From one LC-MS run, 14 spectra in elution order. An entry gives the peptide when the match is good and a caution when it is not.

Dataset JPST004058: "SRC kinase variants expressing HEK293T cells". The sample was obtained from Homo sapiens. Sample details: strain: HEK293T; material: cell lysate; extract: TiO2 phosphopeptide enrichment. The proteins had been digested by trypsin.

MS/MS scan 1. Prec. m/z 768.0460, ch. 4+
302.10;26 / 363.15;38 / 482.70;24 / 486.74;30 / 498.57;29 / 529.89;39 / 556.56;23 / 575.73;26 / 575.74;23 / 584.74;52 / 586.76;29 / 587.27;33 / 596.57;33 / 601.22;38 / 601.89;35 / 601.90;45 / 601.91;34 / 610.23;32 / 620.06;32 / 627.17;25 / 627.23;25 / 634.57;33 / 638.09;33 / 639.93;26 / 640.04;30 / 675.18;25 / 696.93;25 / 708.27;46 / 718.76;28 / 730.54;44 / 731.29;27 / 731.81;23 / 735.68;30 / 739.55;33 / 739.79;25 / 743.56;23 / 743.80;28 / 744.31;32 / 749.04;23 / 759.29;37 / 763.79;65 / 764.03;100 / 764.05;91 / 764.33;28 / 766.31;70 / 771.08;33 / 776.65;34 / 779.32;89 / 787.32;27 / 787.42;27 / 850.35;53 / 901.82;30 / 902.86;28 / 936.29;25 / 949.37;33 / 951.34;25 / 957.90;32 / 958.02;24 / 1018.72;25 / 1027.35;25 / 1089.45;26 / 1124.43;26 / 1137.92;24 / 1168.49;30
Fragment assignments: no assignments
Peptide matches: unidentified
Measured neutral mass: 3068.155 Da

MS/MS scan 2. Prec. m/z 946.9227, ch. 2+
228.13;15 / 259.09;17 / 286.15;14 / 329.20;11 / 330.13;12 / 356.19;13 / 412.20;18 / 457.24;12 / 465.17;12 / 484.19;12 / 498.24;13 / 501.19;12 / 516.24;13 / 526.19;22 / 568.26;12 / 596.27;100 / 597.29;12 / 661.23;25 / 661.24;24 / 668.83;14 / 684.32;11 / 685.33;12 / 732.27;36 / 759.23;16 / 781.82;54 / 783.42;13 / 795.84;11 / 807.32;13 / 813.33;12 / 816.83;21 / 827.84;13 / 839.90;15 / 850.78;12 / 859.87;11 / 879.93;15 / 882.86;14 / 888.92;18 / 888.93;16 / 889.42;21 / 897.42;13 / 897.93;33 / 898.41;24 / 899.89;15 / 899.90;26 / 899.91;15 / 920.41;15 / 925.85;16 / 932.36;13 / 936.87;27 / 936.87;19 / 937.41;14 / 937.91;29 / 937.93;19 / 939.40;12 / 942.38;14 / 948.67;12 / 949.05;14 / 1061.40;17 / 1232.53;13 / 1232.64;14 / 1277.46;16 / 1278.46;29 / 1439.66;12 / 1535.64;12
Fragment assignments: 1535.64: y13 | 228.13: b2 +NI | 356.19: b3 +Q | 457.24: b4 +T | 839.90: y15-98^2 | 937.41: precursor-17^2 | 937.91: precursor-17^2+i
Peptide matches:
#1 NIQTDNNKS(+79.97)IGC(+57.02)FGSR at M+2 [25%]
#2 NIQTDNNKSIGC(+57.02)FGS(+79.97)R at M+2 [15%]
#3 something else [60%]
The doubt is over which residue is modified.
Measured neutral mass: 1891.831 Da (M+2 peak)

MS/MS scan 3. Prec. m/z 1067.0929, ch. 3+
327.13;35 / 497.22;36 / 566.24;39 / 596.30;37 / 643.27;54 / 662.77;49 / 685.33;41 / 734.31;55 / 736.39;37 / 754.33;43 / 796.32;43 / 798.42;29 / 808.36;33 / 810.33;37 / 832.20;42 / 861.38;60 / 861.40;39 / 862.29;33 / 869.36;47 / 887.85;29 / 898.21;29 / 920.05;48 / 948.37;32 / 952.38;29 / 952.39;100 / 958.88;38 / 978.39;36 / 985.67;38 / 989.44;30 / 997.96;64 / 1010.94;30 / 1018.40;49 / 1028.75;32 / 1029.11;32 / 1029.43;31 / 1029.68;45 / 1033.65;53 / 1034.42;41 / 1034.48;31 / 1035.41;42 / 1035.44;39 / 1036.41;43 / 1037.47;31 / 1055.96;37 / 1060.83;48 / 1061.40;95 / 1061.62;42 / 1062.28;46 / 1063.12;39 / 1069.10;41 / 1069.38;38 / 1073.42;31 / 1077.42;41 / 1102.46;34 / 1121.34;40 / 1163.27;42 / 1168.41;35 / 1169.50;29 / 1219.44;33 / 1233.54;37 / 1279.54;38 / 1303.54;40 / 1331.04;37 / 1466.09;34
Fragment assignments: 1034.42: y8 | 1061.40: y18^2 | 978.39: b8 | 1077.42: b9 +V | 1018.40: b18^2 | 1035.41: y8+i | 1036.41: y8+2i
Peptide matches:
#1 EEKEEGEM(+15.99)VEQGEEEAGEEEEEEQDQK at M+1 [40%]
#2 something else [60%]
Measured neutral mass: 3198.257 Da (M+1 peak)

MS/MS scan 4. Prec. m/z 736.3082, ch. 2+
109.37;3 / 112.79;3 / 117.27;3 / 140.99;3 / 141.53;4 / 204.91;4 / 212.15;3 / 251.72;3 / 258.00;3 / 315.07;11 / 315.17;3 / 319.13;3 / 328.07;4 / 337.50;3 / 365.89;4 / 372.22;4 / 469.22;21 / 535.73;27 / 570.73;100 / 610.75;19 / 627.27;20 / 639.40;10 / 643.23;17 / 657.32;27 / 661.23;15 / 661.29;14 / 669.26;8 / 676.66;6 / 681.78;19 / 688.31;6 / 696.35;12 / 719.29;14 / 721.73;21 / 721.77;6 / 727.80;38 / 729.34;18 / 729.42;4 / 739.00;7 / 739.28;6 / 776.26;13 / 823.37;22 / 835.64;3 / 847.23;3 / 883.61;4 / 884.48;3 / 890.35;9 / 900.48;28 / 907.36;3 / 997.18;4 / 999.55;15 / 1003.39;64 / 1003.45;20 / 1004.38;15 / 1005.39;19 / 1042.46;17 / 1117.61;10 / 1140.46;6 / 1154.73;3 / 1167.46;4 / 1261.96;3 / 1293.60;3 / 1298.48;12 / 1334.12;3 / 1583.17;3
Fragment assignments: 661.23: y4 | 776.26: y5 +D | 1003.39: y8 +GGI | 1140.46: y9 +H | 570.73: y9^2 | 627.27: y10^2 +L | 469.22: b4 | 696.35: b7 +GGI | 643.23: y4-18 | 727.80: precursor-17^2
Peptide matches:
#1 MSLHGGIDQY(+79.97)DR [55%]
#2 something else [45%]
Measured neutral mass: 1470.602 Da

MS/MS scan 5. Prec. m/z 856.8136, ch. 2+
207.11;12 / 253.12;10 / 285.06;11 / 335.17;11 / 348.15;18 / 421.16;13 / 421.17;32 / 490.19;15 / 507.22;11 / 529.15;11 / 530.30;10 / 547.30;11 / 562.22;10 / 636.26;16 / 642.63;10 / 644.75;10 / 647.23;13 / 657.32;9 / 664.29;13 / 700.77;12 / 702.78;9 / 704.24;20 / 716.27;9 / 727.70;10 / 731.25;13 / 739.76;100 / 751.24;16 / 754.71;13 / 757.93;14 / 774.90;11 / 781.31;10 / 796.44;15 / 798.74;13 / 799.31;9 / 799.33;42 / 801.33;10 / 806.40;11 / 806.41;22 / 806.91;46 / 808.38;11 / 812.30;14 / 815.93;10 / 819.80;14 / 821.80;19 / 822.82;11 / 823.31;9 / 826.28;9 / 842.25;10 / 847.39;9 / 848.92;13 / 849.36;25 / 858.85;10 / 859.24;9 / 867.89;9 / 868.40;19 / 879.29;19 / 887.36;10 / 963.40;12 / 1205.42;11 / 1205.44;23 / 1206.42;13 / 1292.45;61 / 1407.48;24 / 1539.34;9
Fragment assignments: 507.22: y5 | 636.26: y6 +E | 799.33: y7 +Y | 1205.42: y9 +Y(+79.97)Y | 1292.45: y10 +S | 1407.48: y11 +D | 704.24: y11^2 | 739.76: y12^2 +A | 421.17: b4 | 751.24: b6 +SY(+79.97) | 1206.42: b9 +YYE | 781.31: y7-18 | 731.25: y12-17^2 | 812.30: y13-18^2 | 490.19: b5-18 | 207.11: a2
Peptide matches:
#1 AYADSY(+79.97)YYEDGGMK [70%]
#2 AYADSYY(+79.97)YEDGGMK [20%]
#3 AYADSYYY(+79.97)EDGGMK [5%]
The doubt is over which residue is modified.
Protein: Coiled-coil domain-containing protein 50 (CCDC50, Q8IVM0); Measured neutral mass: 1711.613 Da

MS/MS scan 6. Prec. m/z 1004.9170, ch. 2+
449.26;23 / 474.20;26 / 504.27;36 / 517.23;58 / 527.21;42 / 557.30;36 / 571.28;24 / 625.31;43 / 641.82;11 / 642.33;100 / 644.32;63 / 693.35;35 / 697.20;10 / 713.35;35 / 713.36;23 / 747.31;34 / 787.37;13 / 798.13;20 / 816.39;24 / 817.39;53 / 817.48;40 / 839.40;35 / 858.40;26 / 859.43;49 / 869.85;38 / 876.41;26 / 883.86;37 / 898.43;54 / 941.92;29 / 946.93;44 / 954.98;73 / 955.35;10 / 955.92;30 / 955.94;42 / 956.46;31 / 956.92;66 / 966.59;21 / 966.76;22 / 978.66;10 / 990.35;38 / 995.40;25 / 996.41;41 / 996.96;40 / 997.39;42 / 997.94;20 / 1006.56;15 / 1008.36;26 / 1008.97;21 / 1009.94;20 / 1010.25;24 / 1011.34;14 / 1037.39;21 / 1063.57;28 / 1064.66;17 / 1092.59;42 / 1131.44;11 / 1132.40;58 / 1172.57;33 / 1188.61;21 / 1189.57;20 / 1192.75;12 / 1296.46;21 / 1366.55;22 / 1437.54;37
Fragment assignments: 747.31: y6 | 990.35: y7 +Y(+79.97) | 1132.40: y9 +AA | 1437.54: y12 +AAY | 571.28: b8 | 642.33: b9 +A | 713.36: b10 +A | 876.41: b11 +Y | 858.40: b11-18 | 995.40: precursor-18^2
Peptide matches:
#1 AGAAAASAAAYAAY(+79.97)GY(+79.97)NVSK at M+1 [35%]
#2 something else [65%]
Measured neutral mass: 2007.819 Da (M+1 peak)

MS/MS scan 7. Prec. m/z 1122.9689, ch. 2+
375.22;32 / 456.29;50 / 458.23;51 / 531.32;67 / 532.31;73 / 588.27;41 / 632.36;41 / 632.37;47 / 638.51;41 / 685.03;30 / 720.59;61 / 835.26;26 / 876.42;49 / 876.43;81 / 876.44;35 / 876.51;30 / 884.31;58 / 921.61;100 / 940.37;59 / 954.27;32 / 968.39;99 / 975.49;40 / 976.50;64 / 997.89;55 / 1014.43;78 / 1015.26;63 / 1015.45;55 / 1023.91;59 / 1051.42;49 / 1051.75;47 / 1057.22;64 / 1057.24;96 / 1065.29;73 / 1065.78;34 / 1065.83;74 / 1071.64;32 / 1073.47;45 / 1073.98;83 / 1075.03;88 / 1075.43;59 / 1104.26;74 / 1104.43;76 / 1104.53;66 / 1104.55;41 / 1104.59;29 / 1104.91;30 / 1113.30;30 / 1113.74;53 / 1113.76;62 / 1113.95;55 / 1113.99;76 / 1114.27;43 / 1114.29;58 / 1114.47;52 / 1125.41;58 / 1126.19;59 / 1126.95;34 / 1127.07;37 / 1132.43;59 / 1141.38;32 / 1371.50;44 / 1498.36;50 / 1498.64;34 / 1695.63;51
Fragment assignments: 375.22: y3 +EVK | 531.32: y5 +GV | 632.36: y6 +T | 876.43: y8 +DE | 975.49: y9 +V | 1104.55: y10 +E | 458.23: b4 | 1141.38: b9 | 456.29: y4-18 | 1073.98: precursor-98^2 | 1113.95: precursor-18^2 | 1114.47: precursor-17^2
Peptide matches:
#1 TVQEES(+79.97)EEEEVDETGVEVK [80%]
#2 T(+79.97)VQEESEEEEVDETGVEVK [5%]
The doubt is over which residue is modified.
Measured neutral mass: 2243.923 Da

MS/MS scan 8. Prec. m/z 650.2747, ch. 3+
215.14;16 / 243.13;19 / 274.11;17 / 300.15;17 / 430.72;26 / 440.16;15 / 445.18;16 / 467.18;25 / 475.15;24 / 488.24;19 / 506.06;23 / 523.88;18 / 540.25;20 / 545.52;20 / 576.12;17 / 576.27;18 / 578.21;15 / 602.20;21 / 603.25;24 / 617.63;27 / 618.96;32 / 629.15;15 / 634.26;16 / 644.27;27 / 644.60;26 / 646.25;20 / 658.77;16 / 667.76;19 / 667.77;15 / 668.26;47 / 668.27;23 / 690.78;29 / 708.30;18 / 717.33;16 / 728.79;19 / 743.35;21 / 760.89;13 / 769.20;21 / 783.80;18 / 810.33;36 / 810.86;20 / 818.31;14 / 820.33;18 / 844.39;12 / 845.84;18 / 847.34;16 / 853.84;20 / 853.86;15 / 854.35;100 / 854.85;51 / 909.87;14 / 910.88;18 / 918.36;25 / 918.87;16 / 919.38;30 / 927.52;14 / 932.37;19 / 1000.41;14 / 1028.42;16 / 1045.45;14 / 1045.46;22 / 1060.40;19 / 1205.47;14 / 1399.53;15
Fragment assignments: 818.31: y5 | 932.37: y6 +N | 1045.45: y7 +L | 1205.47: y8 +C(+57.02) | 603.25: y8^2 | 667.77: y9^2 +E | 810.33: y12^2 +DAV | 853.84: y13^2 +S | 918.36: y14^2 +E | 243.13: b2 +LE | 445.18: b4 +SD | 820.33: b13^2 | 1028.42: y7-17 | 658.77: y9-18^2 | 708.30: y10-18^2 | 909.87: y14-17^2 | 215.14: a2 | 644.27: precursor-18^3 | 644.60: precursor-17^3 | 668.27: y9^2+i
Peptide matches:
#1 LESDAVEC(+57.02)LNY(+79.97)QHYK [70%]
#2 LESDAVEC(+57.02)LNYQHY(+79.97)K [25%]
The doubt is over which residue is modified.
Protein: Heterogeneous nuclear ribonucleoprotein K (HNRNPK, P61978); Measured neutral mass: 1947.802 Da

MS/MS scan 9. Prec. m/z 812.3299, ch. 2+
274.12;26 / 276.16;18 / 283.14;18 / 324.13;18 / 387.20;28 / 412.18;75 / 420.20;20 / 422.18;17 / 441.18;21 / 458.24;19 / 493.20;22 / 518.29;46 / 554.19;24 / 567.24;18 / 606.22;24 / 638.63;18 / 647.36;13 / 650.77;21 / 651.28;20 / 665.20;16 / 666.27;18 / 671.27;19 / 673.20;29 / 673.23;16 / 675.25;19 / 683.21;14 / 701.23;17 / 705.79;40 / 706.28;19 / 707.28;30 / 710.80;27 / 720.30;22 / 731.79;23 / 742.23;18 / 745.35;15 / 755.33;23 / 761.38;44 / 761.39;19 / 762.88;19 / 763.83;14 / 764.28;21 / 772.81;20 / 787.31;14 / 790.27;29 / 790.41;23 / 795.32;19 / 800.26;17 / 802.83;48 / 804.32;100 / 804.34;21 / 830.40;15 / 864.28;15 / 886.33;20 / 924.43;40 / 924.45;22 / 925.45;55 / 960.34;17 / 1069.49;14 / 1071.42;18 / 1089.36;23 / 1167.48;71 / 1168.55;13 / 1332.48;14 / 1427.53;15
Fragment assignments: no assignments
Peptide matches: no confident match
Measured neutral mass: 1622.645 Da

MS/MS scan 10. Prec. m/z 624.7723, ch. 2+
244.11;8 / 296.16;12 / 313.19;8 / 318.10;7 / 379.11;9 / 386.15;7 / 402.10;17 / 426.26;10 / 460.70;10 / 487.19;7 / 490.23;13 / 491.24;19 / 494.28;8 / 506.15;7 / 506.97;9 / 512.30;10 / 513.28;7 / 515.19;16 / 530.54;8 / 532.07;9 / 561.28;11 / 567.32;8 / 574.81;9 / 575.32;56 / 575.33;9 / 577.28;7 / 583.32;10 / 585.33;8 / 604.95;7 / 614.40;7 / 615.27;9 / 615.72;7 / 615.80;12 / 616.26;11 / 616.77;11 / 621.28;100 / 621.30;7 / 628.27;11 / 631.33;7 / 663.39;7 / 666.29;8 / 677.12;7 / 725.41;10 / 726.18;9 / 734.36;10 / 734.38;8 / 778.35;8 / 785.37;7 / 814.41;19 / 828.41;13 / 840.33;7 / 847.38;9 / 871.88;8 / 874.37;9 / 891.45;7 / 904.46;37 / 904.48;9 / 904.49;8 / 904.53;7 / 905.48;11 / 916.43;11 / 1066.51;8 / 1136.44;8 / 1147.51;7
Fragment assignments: 490.23: y5 | 621.28: y6 +M | 734.36: y7 +I | 904.46: y9 +GL | 1147.51: y10 +Y(+79.97) | 402.10: b3 +TY(+79.97)G | 515.19: b4 +L | 628.27: b5 +I | 616.26: precursor-17^2
Peptide matches:
#1 TY(+79.97)GLIMGGSNR [98%]
Calculated mass: 1247.5370 Da; Share of listed intensity explained: 29%; Cleavages seen: 6 of 10; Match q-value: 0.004; Protein: ATP-dependent RNA helicase DDX18 (DDX18, Q9NVP1); Measured neutral mass: 1247.530 Da

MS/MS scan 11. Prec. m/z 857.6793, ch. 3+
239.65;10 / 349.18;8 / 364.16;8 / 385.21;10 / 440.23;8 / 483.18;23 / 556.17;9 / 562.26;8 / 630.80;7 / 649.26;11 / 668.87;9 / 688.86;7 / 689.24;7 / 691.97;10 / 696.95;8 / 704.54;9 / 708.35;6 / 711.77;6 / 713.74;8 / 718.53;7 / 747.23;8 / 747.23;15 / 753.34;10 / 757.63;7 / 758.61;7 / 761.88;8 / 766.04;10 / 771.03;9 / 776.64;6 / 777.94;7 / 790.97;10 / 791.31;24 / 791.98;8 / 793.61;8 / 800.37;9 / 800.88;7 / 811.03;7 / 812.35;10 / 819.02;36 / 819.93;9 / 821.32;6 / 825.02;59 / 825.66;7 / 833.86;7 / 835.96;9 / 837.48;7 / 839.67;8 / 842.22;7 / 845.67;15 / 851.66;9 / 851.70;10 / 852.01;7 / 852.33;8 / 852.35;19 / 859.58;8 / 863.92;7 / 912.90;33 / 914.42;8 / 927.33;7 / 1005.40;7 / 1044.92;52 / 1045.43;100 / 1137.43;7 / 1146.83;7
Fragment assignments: 239.65: y3^2 +FRR | 912.90: y15^2 | 1044.92: y17^2 +PS(+79.97) | 790.97: y19^3 +TT(+79.97) | 483.18: b4 | 747.23: b6 +PS(+79.97) | 863.92: y15-98^2 | 385.21: b4-98 | 649.26: b6-98 | 927.33: b8-18 | 825.02: precursor-98^3 | 851.66: precursor-18^3 | 852.01: precursor-17^3 | 791.31: y19^3+i | 852.35: precursor-17^3+i | 1045.43: y17^2+i
Peptide matches:
#1 LSTT(+79.97)PS(+79.97)PTSS(+79.97)LHEDGVEDFRR [15%]
#2 LSTT(+79.97)PS(+79.97)PTS(+79.97)SLHEDGVEDFRR [15%]
#3 LS(+79.97)TTPS(+79.97)PTSS(+79.97)LHEDGVEDFRR [10%]
#4 LS(+79.97)TTPS(+79.97)PTS(+79.97)SLHEDGVEDFRR [10%]
#5 something else [50%]
The doubt is over which residue is modified.
Measured neutral mass: 2570.016 Da

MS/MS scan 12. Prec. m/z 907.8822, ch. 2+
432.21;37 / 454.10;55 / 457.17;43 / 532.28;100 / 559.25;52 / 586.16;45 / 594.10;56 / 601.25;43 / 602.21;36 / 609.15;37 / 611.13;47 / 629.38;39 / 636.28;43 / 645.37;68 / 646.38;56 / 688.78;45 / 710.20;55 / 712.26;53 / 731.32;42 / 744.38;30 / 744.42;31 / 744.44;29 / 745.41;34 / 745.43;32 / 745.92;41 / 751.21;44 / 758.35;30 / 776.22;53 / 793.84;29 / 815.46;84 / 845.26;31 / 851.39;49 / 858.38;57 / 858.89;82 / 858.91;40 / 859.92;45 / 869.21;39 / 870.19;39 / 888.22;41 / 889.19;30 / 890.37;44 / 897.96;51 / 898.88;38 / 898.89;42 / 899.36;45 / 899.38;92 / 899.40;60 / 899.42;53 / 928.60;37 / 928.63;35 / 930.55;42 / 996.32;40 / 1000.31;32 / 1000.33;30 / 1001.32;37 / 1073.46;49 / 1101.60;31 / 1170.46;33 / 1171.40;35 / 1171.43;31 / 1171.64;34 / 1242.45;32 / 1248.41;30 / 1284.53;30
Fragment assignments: 532.28: y4 | 645.37: y5 +I | 744.42: y6 +V | 815.46: y7 +A | 1000.31: b9 | 869.21: b8-18 | 870.19: b8-17 | 858.89: precursor-98^2 | 898.88: precursor-18^2 | 899.36: precursor-17^2 | 1001.32: b9+i
Peptide matches:
#1 C(+57.02)ADSNS(+79.97)GDIAVIEEVR [35%]
#2 C(+57.02)ADS(+79.97)NSGDIAVIEEVR [25%]
#3 something else [40%]
The doubt is over which residue is modified.
Measured neutral mass: 1813.750 Da

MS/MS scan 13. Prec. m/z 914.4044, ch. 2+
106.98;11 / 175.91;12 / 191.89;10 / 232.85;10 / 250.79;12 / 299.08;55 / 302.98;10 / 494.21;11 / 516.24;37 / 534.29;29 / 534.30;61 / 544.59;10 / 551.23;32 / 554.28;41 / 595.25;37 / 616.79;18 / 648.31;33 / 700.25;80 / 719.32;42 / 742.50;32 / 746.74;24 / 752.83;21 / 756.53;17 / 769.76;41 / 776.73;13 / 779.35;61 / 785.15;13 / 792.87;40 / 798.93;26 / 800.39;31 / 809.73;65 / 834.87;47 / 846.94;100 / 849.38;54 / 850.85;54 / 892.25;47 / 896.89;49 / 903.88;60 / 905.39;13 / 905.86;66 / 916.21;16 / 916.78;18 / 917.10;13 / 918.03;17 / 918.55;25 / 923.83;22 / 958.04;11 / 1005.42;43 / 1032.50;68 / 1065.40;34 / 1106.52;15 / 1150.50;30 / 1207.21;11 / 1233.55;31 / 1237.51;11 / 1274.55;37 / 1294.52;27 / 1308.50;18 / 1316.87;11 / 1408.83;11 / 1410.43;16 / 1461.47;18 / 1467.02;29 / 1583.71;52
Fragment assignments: no assignments
Peptide matches: unidentified
Measured neutral mass: 1826.794 Da

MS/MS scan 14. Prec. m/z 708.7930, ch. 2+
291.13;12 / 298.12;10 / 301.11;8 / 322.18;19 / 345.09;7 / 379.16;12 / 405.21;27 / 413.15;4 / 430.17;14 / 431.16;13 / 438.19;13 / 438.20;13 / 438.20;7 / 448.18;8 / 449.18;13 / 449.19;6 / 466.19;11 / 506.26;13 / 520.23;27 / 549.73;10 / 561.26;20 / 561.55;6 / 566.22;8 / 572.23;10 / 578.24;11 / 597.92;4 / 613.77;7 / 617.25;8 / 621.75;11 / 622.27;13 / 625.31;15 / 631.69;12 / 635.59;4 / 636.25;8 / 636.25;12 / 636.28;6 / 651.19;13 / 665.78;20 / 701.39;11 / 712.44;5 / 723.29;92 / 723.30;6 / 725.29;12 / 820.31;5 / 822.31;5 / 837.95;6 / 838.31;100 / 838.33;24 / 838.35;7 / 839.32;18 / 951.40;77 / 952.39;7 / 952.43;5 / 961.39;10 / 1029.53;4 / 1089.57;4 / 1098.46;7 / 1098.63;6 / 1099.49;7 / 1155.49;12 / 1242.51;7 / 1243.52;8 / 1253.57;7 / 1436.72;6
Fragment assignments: 322.18: y2 +FR | 636.25: y4 +AY(+79.97) | 723.29: y5 +S | 838.31: y6 +D | 951.40: y7 +L | 1098.46: y8 +F | 549.73: y8^2 | 1155.49: y9 +G | 578.24: y9^2 | 1242.51: y10 +S | 621.75: y10^2 | 466.19: b5 | 820.31: y6-18 | 301.11: b4-18 | 448.18: b5-18 | 561.26: b6-18 | 438.20: a5 | 379.16: int SSGF | 405.21: int SGFL | 1243.52: y10+i
Peptide matches:
#1 SSSGFLDSAY(+79.97)FR [99%]
Calculated mass: 1415.5759 Da; Share of listed intensity explained: 53%; Cleavages seen: 8 of 11; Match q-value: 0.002; Protein: Phospholipase DDHD1 (DDHD1, Q8NEL9); Measured neutral mass: 1415.571 Da